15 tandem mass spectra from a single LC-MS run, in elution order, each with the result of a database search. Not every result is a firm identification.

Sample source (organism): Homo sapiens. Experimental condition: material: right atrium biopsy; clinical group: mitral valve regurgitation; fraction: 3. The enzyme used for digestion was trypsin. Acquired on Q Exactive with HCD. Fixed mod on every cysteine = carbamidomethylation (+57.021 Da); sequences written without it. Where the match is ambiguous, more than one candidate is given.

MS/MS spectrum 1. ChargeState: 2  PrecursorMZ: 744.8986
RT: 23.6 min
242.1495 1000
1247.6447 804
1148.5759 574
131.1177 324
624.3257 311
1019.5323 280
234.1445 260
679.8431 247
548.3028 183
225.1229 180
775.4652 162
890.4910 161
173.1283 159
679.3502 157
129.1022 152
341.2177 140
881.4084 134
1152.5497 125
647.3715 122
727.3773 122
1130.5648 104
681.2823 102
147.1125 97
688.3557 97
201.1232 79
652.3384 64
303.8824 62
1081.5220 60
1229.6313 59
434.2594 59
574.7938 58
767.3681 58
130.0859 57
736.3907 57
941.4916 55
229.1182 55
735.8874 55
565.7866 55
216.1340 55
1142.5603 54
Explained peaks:
147.11  y1 +K
234.14  y2 +S
434.26  y4 +SL
548.30  y5 +N
647.37  y6 +V
775.47  y7 +K
890.49  y8 +D
1019.53  y9 +E
1148.58  y10 +E
574.79  y10++
1247.64  y11 +V
624.33  y11++
688.36  y12++ +Q
242.15  b2 +LQ
341.22  b3 +V
941.49  b8
1142.56  b10 +NS
129.10  y1-H2O
130.09  y1-NH3
216.13  y2-H2O
1130.56  y10-H2O
565.79  y10-H2O++
1229.63  y11-H2O
679.35  y12-H2O++
679.84  y12-NH3++
225.12  b2-NH3
735.89  parent-H2O++
736.39  parent-NH3++
173.13  internal SL-CO
201.12  internal SL
229.12  internal VE
Top candidate: LQVEEDKVNSLSK (confidence 99%)
Monoisotopic mass: 1487.7831 Da
Taxon: Homo sapiens
Precursor neutral mass: 1487.783 Da
Specificity: one end was not made by the enzyme
Residues the ladder does not order: none

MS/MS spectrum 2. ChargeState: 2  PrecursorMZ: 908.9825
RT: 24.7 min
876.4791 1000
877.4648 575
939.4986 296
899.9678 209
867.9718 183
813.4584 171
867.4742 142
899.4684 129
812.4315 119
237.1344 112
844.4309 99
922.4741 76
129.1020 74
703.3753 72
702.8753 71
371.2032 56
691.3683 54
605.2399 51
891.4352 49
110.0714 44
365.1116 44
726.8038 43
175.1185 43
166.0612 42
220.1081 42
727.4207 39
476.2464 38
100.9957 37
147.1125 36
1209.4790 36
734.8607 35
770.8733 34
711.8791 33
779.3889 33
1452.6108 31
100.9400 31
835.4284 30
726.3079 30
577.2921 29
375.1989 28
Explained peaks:
147.11  y1 +K
877.46  y7
371.20  b3 +VRD
727.42  b6 +SLR
939.50  b8 +PD
835.43  b14++
129.10  y1-H2O
813.46  y7-CH4SO
922.47  b8-NH3
876.48  parent-CH4SO++
899.47  parent-H2O++
899.97  parent-NH3++
110.07  imm H
Top candidate: VRDSLRPDHGLYM(+15.99)IK selected as M+1 (confidence 65%); alternatively other (confidence 35%)
Precursor neutral mass: 1815.950 Da (M+1 peak)

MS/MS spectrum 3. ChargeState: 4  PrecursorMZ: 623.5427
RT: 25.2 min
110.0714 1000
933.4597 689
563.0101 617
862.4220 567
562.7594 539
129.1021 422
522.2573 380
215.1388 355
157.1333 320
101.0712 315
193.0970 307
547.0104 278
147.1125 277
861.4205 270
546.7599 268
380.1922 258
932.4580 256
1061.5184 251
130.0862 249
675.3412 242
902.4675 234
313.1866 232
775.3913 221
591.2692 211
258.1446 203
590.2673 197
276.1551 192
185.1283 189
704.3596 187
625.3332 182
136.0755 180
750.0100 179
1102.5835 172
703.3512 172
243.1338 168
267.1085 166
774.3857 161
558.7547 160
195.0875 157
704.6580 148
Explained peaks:
147.11  y1 +K
276.16  y2 +E
675.34  y5 +NRE
902.47  y7 +NL
1102.58  y9 +TV
625.33  y10++ +F
750.01  y18+++
562.76  y18++++
243.13  b2 +IE
380.19  b3 +H
129.10  y1-H2O
130.09  y1-NH3
258.14  y2-H2O
215.14  a2
110.07  imm H
136.08  imm Y
563.01  y18++++ iso1
Top candidate: IEHGYENM(+15.99)NHFTVNLNREEK selected as M+1 (confidence 85%); alternatively other (confidence 15%)
Monoisotopic mass: 2489.1394 Da
Taxon: Homo sapiens
Precursor neutral mass: 2490.142 Da (M+1 peak)
Residues the ladder does not order: I1-E2, G4-H10, T12-V13, N14-L15, N16-E18

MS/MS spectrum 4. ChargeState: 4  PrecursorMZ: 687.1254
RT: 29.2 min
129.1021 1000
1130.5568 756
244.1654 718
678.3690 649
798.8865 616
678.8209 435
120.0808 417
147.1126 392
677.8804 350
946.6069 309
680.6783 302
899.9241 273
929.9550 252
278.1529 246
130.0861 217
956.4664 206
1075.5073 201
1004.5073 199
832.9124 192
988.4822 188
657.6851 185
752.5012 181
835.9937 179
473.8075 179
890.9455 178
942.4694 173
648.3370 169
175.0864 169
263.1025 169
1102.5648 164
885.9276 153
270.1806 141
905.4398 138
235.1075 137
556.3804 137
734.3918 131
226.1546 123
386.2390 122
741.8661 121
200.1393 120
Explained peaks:
147.11  y1 +K
244.17  y2 +P
556.38  y5 +LAK
752.50  y7 +PV
946.61  y9 +PP
473.81  y9++
835.99  y16++
263.10  b2 +FN(+0.98)
1075.51  b10
129.10  y1-H2O
130.09  y1-NH3
226.15  y2-H2O
270.18  y5-NH3++
988.48  b19-H2O++
235.11  a2
120.08  imm F
Top candidate: FN(+0.98)GQATKTPEPSSPVKEPPPVLAKPK (confidence 90%)
Monoisotopic mass: 2744.4749 Da
Taxon: Homo sapiens
Precursor neutral mass: 2744.472 Da
Residues the ladder does not order: F1-N2, G3-E10, P11-E17, P20-V21, L22-K24

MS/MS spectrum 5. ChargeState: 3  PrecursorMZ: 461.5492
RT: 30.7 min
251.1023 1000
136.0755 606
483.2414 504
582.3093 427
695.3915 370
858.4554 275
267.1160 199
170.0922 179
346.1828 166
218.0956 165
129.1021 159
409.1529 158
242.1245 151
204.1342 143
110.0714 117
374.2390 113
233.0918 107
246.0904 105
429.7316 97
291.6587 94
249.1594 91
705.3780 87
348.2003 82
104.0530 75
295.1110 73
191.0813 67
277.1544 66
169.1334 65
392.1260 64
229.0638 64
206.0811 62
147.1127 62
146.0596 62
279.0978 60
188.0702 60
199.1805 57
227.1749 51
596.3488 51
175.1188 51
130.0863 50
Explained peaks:
175.12  y1 +R
346.18  y3 +NG
483.24  y4 +H
242.12  y4++
582.31  y5 +V
291.66  y5++
695.39  y6 +L
348.20  y6++
858.46  y7 +Y
429.73  y7++
279.10  b2 +DY
251.10  a2
218.10  internal NM-CO
246.09  internal NM
249.16  internal YL-CO
267.12  internal MY-CO
277.15  internal YL
295.11  internal MY
409.15  internal YNM
104.05  imm M
110.07  imm H
136.08  imm Y
Top candidate: DYNMYLVHNGR selected as M+1 (confidence 99%)
Monoisotopic mass: 1380.6245 Da
Taxon: Homo sapiens
Precursor neutral mass: 1381.626 Da (M+1 peak)
Residues the ladder does not order: D1-Y2, N3-M4, N9-G10

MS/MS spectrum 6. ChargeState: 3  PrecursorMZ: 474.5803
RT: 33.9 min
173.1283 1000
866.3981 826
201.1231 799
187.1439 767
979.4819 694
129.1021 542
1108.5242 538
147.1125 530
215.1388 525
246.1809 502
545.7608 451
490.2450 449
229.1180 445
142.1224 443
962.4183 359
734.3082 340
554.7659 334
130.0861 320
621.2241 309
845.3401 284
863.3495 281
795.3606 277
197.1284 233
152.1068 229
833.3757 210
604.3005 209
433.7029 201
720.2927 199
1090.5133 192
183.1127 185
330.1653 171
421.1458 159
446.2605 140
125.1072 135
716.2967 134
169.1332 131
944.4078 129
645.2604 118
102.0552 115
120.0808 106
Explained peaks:
147.11  y1 +K
246.18  y2 +V
446.26  y4 +AE
795.36  y7 +D(-18.01)HD
866.40  y8 +A
433.70  y8++
979.48  y9 +L
490.25  y9++
1108.52  y10 +E
554.77  y10++
604.30  y11++ +V
215.14  b2 +LT
129.10  y1-H2O
130.09  y1-NH3
1090.51  y10-H2O
545.76  y10-H2O++
197.13  b2-H2O
187.14  a2
173.13  internal TV-CO
183.11  internal TV-H2O
201.12  internal TV
229.12  internal VE
330.17  internal TVE
421.15  internal AD(-18.01)HD
102.06  imm E
Top candidate: LTVELAD(-18.01)HDAEVK (confidence 45%); alternatively LTVELADHD(-18.01)AEVK (confidence 45%)
The peaks do not settle the modification site.
Taxon: Homo sapiens
Precursor neutral mass: 1420.719 Da

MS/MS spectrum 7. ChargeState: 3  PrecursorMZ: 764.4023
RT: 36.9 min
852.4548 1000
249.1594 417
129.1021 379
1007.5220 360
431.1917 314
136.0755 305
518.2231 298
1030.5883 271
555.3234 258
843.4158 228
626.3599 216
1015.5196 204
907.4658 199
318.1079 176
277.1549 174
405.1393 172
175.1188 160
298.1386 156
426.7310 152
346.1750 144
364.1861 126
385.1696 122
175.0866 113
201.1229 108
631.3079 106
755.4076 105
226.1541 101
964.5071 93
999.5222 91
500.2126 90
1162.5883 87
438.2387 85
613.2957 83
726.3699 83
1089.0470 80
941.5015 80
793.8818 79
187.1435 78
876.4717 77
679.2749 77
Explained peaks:
175.12  y1 +R
555.32  y5
626.36  y6 +A
755.41  y7 +E
852.45  y8 +P
426.73  y8++
1015.52  y9 +Y
793.88  y14++
843.42  y15++ +V
907.47  y16++ +K
1007.52  y18++ +SL
1089.05  y19++ +Y
726.37  y19+++
277.15  b2 +IY
364.19  b3 +S
346.18  b3-H2O
249.16  a2
201.12  internal SL
226.15  internal PK
298.14  internal PEA
136.08  imm Y
Top candidate: IYSLKVECGPKYPEAPPSVR selected as M+1 (confidence 99%)
Monoisotopic mass: 2289.1827 Da
Taxon: Homo sapiens
Precursor neutral mass: 2290.185 Da (M+1 peak)
Residues the ladder does not order: E7-K11, P16-V19

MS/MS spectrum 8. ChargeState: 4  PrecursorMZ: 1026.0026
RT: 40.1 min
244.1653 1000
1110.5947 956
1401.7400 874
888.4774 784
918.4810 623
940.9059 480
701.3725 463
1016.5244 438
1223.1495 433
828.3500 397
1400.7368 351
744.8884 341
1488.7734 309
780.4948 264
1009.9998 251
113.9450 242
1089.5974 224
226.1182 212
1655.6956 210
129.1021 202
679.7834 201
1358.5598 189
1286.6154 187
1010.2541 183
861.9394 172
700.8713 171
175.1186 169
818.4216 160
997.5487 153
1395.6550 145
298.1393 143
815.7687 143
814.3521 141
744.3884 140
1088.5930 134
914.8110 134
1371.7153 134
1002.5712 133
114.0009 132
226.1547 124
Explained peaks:
244.17  y2 +PK
780.49  y7
997.55  y19++
1110.59  y21++ +PE
1223.15  y23++ +PQ
815.77  y23+++
1371.72  y26++ +PEA
914.81  y26+++
1358.56  b12
679.78  b12++
1655.70  b15 +PEA
828.35  b15++
940.91  b17++ +PQ
129.10  y1-H2O
226.15  y2-H2O
226.12  internal GPA
298.14  internal PEA
Top candidate: GCTM(+15.99)GPHCAEKLPEAPQPEGPATSSSLQEQKPLNVIPK selected as M+1 (confidence 55%); alternatively other (confidence 45%)
Precursor neutral mass: 4099.981 Da (M+1 peak)

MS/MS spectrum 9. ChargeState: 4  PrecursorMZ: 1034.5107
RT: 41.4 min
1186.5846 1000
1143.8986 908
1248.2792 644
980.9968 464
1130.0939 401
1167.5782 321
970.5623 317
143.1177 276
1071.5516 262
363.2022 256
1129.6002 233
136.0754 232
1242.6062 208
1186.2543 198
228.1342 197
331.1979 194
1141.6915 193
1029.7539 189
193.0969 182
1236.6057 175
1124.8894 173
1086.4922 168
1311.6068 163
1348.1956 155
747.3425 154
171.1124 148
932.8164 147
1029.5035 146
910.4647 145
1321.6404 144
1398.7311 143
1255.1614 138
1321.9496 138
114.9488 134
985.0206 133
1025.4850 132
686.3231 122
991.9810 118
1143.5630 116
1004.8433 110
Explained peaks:
331.20  y3 +PSK
1130.09  y21++
1255.16  y23++ +HL
1348.20  y25++ +GE
1398.73  y26++ +T
932.82  y26+++
1004.84  y28+++ +TD
1071.55  y30+++ +LS
1124.89  y31+++ +C
1143.90  y32+++ +G
1167.58  y33+++ +A
1186.58  y34+++ +G
1248.28  y36+++ +GQ
1321.64  y38+++ +GY
171.11  b2 +GI
228.13  b3 +G
686.32  b8-H2O
143.12  a2
1029.50  parent-H2O++++
1029.75  parent-NH3++++
136.08  imm Y
Top candidate: GIGYGQGAGCLSTDTGEHLGLQFQQSPKPARSVTTSN(+0.98)PSK selected as M+2 (confidence 45%); alternatively GIGYGQGAGCLSTDTGEHLGLQFQQ(+0.98)SPKPARSVTTSNPSK selected as M+2 (confidence 15%); alternatively GIGYGQGAGCLSTDTGEHLGLQFQQSPKPARSVTTSNPSK selected as M+3 (confidence 15%); alternatively GIGYGQGAGCLSTDTGEHLGLQFQ(+0.98)QSPKPARSVTTSNPSK selected as M+2 (confidence 10%); alternatively other (confidence 15%)
Deamidation and a 13C precursor both add about 1 Da.
Taxon: Homo sapiens
Precursor neutral mass: 4134.014 Da (M+2 peak)

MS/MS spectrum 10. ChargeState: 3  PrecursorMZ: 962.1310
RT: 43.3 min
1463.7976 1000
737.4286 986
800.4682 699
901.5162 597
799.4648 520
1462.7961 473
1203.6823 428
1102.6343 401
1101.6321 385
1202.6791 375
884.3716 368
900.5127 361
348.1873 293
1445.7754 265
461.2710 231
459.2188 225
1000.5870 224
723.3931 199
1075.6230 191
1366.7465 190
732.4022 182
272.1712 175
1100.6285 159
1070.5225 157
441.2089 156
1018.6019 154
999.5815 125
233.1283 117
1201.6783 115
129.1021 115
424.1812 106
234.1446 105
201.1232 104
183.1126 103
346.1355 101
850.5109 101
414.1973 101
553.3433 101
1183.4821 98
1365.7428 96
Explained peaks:
272.17  y2 +PR
553.34  y5 +PAI
737.43  y7 +PS
850.51  y8 +L
1018.60  y10 +PA
1075.62  y11 +G
1445.78  y15
723.39  y15++
884.37  b9
1183.48  b12 +PDS
1000.59  y10-H2O
Top candidate: SEHSN(+0.98)GTVAPDSPASPASDGPALPSPAIPR selected as M+1 (confidence 90%)
Monoisotopic mass: 2882.3682 Da
Taxon: Homo sapiens
Precursor neutral mass: 2883.371 Da (M+1 peak)
Residues the ladder does not order: S1-A9, P10-S12, P13-S15, P16-D19, P21-A22, P24-S25, P26-I28, P29-R30

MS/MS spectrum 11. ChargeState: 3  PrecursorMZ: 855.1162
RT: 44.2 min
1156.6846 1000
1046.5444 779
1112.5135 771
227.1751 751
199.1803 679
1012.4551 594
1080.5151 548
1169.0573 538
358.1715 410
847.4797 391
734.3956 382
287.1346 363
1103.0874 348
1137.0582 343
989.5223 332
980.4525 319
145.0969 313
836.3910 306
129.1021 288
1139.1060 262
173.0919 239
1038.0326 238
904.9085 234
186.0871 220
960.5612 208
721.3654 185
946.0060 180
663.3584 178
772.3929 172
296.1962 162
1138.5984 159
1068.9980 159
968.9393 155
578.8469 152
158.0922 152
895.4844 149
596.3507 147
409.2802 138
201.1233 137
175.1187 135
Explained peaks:
663.36  y5
734.40  y6 +A
847.48  y7 +I
960.56  y8 +I
1156.68  y10 +PV
578.85  y10++
895.48  y15++
946.01  y16++ +T
989.52  y17++ +S
1046.54  y18++ +N
1103.09  y19++ +L
1138.60  y20++ +A
173.09  b2 +TA
287.13  b3 +N
358.17  b4 +A
129.10  y1-H2O
1038.03  y18-NH3++
145.10  a2
158.09  internal AN-CO
186.09  internal AN
199.18  internal II-CO
227.18  internal II
1139.11  y20++ iso1
Top candidate: TANALNSTNFDEKPVIIASCLRK selected as M+1 (confidence 99%)
Monoisotopic mass: 2561.3272 Da
Taxon: Homo sapiens
Precursor neutral mass: 2562.327 Da (M+1 peak)
Residues the ladder does not order: T1-A2, N9-K13, P14-V15, S19-K23

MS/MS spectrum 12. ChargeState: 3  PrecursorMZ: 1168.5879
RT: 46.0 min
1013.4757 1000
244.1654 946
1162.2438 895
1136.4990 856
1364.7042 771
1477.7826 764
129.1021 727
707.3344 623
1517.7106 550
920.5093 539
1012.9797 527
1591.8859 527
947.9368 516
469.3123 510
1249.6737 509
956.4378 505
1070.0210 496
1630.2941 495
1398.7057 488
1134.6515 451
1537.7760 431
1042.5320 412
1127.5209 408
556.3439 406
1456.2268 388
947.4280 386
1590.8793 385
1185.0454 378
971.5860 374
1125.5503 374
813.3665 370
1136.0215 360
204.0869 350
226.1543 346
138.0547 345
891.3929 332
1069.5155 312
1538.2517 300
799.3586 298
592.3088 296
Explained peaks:
244.17  y2 +PK
469.31  y4 +PK
556.34  y5 +S
971.59  y9
1134.65  y10 +Y
1249.67  y11 +D
1364.70  y12 +D
1477.78  y13 +L
1590.88  y14 +L
592.31  b6
707.33  b7 +D
956.44  b19++
1012.98  b20++ +L
1069.52  b21++ +L
129.10  y1-H2O
226.15  y2-H2O
947.43  b19-H2O++
1162.24  parent-NH3+++
947.94  b19-H2O++ iso1
1013.48  b20++ iso1
1070.02  b21++ iso1
1591.89  y14 iso1
Top candidate: KAASAYDYGSSHGLTDSSLLLDDYSSKLSPKPK selected as M+2 (confidence 90%)
Monoisotopic mass: 3500.7311 Da
Taxon: Homo sapiens
Precursor neutral mass: 3502.742 Da (M+2 peak)
Residues the ladder does not order: K1-Y6, Y8-L19, S25-L28, P30-K31, P32-K33

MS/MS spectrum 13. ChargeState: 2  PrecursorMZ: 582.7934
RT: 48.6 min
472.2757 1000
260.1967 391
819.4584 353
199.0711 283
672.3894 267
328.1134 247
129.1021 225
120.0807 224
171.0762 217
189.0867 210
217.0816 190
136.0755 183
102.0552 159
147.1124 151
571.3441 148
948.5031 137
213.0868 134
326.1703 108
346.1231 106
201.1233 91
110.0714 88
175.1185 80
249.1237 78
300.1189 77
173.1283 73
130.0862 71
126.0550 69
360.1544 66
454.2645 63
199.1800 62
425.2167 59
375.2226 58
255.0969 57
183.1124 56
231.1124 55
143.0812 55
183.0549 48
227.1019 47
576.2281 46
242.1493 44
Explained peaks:
147.11  y1 +K
260.20  y2 +L
375.22  y3 +D
472.28  y4 +P
571.34  y5 +V
672.39  y6 +T
819.46  y7 +F
948.50  y8 +E
217.08  b2 +N(+0.98)T
346.12  b3 +E
129.10  y1-H2O
130.09  y1-NH3
454.26  y4-H2O
199.07  b2-H2O
328.11  b3-H2O
576.23  b5-H2O
189.09  a2
173.13  internal TV-CO
183.11  internal TV-H2O
201.12  internal TV
213.09  internal PD
231.11  internal FT-H2O
249.12  internal FT
326.17  internal PDL
102.06  imm E
120.08  imm F
Top candidate: N(+0.98)TEFTVPDLK (confidence 98%)
Monoisotopic mass: 1163.5710 Da
Taxon: Homo sapiens
Precursor neutral mass: 1163.572 Da
Residues the ladder does not order: N1-T2

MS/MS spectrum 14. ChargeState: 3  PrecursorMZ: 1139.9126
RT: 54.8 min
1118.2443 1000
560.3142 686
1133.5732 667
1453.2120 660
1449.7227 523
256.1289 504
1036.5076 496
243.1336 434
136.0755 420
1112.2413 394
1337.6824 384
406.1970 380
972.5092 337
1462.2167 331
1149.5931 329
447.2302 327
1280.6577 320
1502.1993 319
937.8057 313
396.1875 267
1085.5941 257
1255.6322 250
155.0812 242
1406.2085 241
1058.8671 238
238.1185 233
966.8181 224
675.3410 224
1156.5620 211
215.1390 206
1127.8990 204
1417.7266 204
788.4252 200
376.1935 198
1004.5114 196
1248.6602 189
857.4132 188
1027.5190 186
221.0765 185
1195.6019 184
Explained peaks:
376.19  y3 +SNR
447.23  y4 +A
560.31  y5 +I
675.34  y6 +D
788.43  y7 +L
1036.51  y9 +TM(+15.99)
1149.59  y10 +L
1195.60  y21++
1280.66  y23++ +GI
1406.21  y25++ +HN
1449.72  y26++ +S
1004.51  y27+++ +L
1058.87  y28+++ +Y
243.13  b2 +EL
406.20  b3 +Y
857.41  b7
1027.52  b9 +GI
1156.56  b10 +E
1255.63  b11 +V
972.51  y9-CH4SO
1085.59  y10-CH4SO
215.14  a2
1118.24  parent-CH4SO+++
1133.57  parent-H2O+++
136.08  imm Y
Top candidate: ELYLSHNGIEVIEGLENNN(+0.98)KLTM(+15.99)LDIASNR selected as M+1 (confidence 30%); alternatively ELYLSHNGIEVIEGLENN(+0.98)NKLTM(+15.99)LDIASNR selected as M+1 (confidence 30%); alternatively ELYLSHNGIEVIEGLEN(+0.98)NNKLTM(+15.99)LDIASNR selected as M+1 (confidence 25%); alternatively other (confidence 15%)
Taxon: Homo sapiens
Precursor neutral mass: 3416.716 Da (M+1 peak)

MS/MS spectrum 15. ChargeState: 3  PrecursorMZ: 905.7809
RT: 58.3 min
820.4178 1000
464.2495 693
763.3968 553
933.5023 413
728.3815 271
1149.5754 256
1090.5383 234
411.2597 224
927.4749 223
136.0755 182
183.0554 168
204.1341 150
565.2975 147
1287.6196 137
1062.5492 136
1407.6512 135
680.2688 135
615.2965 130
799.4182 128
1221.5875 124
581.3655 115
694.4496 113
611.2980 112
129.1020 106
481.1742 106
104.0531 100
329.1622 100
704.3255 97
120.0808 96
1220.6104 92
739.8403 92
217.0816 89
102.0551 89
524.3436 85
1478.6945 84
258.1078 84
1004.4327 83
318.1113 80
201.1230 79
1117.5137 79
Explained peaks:
204.13  y2 +GK
464.25  y4 +PY
565.30  y5 +T
763.40  y7 +PT
820.42  y8 +G
933.50  y9 +L
1062.55  y10 +E
1149.58  y11 +S
1220.61  y12 +A
201.12  b2 +VT
615.30  b6
728.38  b7 +L
799.42  b8 +A
927.47  b9 +Q
1090.54  b10 +Y
129.10  y1-H2O
217.08  internal TN(+0.98)
258.11  internal ADA
102.06  imm E
104.05  imm M
136.08  imm Y
Top candidate: VTN(+0.98)GELLAQYM(+15.99)ADAASELGPTTPYGK selected as M+1 (confidence 90%)
Monoisotopic mass: 2713.2793 Da
Taxon: Homo sapiens
Precursor neutral mass: 2714.321 Da (M+1 peak)
Residues the ladder does not order: V1-T2, N3-L6, M11-A14, P20-T21, P23-Y24, G25-K26